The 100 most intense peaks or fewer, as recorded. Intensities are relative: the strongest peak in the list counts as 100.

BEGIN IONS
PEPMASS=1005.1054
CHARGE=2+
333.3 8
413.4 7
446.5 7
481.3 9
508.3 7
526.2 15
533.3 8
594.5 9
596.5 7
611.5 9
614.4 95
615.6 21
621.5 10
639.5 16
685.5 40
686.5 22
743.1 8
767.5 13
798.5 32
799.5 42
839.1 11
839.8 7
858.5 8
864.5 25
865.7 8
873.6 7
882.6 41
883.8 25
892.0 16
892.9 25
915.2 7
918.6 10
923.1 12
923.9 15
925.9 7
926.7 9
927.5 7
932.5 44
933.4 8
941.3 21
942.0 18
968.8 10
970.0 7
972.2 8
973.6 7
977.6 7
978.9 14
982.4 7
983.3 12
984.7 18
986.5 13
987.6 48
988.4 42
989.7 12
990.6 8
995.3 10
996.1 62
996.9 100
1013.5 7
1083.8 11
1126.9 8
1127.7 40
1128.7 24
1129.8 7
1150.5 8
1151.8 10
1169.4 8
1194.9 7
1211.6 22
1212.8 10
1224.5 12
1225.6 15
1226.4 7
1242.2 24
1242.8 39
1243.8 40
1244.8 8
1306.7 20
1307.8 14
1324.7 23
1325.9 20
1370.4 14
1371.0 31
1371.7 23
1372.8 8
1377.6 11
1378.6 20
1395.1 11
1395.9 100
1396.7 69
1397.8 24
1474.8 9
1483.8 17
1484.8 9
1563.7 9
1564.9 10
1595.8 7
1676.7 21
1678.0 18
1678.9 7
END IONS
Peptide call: LLGELLKDNSKLAPALSVK - 0.99
Elemental formula: C91H161N23O27; Theoretical neutral mass: 2008.1932 Da; Precursor error: +1.5 ppm; Intensity explained: 52%; Bonds covered: 13 of 18
Matched peaks: 333.3 y3, 446.5 y4, 614.4 y6, 685.5 y7, 798.5 y8, 926.7 y9, 1127.7 y11, 1242.8 y12, 1371.0 y13, 1483.8 y14, 799.5 y15²⁺, 892.0 y17²⁺, 413.4 b4, 526.2 b5, 639.5 b6, 767.5 b7, 882.6 b8, 1083.8 b10, 1211.6 b11, 1324.7 b12, 1395.9 b13, 932.5 b18²⁺, 596.5 y6-H2O, 508.3 b5-H2O, 621.5 b6-H2O, 864.5 b8-H2O, 1194.9 b11-NH3, 1306.7 b12-H2O, 1474.8 b14-H2O, 611.5 a6, 996.1 parent-H2O²⁺, 615.6 y6 13C, 686.5 y7 13C, 883.8 b8 13C, 1128.7 y11 13C, 1396.7 b13 13C, 1484.8 y14 13C

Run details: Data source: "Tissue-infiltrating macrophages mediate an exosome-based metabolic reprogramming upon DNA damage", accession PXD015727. The sample originates from Mus musculus. Conditions of this sample: run type: fraction series; material: bone marrow-derived macrophage conditioned medium; medium: serum-free medium; time: 24 hours culture; extract: SDS-PAGE gel slices, in-gel trypsin digest. Digested with trypsin. Instrument used: LTQ Orbitrap. Expect fragment mass errors of up to 0.5 m/z.